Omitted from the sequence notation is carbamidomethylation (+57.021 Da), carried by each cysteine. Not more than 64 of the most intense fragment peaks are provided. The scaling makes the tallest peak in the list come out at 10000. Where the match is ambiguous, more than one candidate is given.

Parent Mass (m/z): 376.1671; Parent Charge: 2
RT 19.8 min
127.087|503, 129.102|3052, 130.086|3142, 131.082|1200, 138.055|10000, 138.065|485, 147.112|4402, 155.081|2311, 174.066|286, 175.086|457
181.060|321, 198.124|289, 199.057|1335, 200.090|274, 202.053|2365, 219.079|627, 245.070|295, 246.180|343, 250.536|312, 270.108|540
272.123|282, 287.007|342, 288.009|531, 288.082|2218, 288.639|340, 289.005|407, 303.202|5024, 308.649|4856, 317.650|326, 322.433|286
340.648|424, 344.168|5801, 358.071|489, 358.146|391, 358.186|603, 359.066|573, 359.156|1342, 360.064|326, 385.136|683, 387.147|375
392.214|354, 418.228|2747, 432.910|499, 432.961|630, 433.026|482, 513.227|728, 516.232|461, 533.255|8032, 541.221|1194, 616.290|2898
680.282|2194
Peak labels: {"129.102": "y1-H2O", "130.086": "y1-NH3", "147.112": "y1", "155.081": "b2-CH4SO", "219.079": "b2", "246.180": "y2", "270.108": "b3-CH4SO", "272.123": "DGV internal", "288.082": "DDG internal", "303.202": "y3", "308.649": "y6-CH4SO^2", "340.648": "y6^2", "344.168": "prec-CH4SO^2", "385.136": "b4-CH4SO", "387.147": "DDGV internal", "418.228": "y4", "516.232": "y5-NH3", "533.255": "y5", "541.221": "b6-CH4SO", "616.290": "y6-CH4SO"}
Leading candidate: AM(+15.99)DDGVK, very high
Modifications: oxidation on M2
Chemical formula: C29H50N8O13S
Matched intensity: 63%
Bond coverage: 6 of 6
Protein's organism: Homo sapiens

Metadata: In terms of species, the sample is from Homo sapiens. Protein digestion was performed with trypsin. Fragmentation by HCD.